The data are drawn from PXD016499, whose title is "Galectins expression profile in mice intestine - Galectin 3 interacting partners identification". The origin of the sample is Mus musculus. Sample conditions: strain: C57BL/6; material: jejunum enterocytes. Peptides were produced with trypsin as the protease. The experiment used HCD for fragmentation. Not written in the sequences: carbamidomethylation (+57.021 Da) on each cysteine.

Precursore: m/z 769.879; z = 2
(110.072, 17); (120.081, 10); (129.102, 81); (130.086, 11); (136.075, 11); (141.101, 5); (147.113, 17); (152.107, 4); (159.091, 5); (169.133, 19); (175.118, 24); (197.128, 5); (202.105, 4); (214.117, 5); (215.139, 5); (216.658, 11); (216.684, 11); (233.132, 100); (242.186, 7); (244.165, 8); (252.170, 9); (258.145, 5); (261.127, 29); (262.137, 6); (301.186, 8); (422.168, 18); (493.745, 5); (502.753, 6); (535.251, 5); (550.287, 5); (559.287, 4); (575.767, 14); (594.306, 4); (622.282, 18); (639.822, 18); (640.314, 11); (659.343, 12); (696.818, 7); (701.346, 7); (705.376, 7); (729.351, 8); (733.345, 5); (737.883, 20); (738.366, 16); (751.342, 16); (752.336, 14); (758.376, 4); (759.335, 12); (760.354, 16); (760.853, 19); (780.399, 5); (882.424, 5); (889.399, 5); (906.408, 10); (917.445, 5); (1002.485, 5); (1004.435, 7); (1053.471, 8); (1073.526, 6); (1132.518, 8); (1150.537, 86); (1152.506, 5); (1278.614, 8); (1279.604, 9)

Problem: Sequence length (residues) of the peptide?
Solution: 12 residues long.

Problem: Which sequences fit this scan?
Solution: {"M(+15.99)IKPFFHSLCDK": "99%"}

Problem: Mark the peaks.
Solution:
mz,ion
110.072,immonium H
120.081,immonium F
129.102,y1-H2O
130.086,y1-NH3
147.113,y1
197.128,b2-CH4SO
233.132,a2
242.186,internal IK
261.127,b2
262.137,y2
422.168,y3
493.745,b8-H2O²⁺
502.753,b8²⁺
535.251,y4
550.287,b9-H2O²⁺
559.287,b9²⁺
575.767,y9²⁺
622.282,y5
639.822,y10²⁺
696.818,b11²⁺
759.335,y6
760.853,precursor-H2O²⁺
780.399,b6
889.399,y7-NH3
906.408,y7
917.445,b7
1053.471,y8
1132.518,y9-H2O
1150.537,y9
1278.614,y10

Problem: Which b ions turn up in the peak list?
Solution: b2, b6, b7, b8, b9 and b11.